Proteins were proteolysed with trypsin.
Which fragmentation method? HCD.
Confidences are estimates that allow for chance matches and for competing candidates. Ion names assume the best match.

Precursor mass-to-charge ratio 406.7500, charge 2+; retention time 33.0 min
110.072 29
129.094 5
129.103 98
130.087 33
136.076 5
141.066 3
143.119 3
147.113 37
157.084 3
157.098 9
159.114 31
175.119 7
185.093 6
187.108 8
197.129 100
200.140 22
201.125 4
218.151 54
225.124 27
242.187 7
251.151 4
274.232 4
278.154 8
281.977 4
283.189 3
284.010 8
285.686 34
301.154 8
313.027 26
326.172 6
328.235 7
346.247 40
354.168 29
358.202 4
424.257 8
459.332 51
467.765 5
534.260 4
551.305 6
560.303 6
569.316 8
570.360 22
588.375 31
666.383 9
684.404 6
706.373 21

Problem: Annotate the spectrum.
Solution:
y1-H2O: 129.103
y1-NH3: 130.087
y1: 147.113
a2: 197.129
y2-H2O: 200.140
y2-NH3: 201.125
y2: 218.151
b2: 225.124
internal-LK: 242.187
y5-H2O++: 285.686
a3: 326.172
y3-H2O: 328.235
y3: 346.247
b3: 354.168
y4: 459.332
y5-H2O: 570.360
y5: 588.375
b6: 666.383

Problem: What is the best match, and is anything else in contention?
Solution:
#1 (-17.03)-QLELKAK 99%

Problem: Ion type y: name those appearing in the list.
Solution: y1, y2, y3, y4 and y5.

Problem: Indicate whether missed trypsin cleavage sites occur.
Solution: 1 in total, after K5.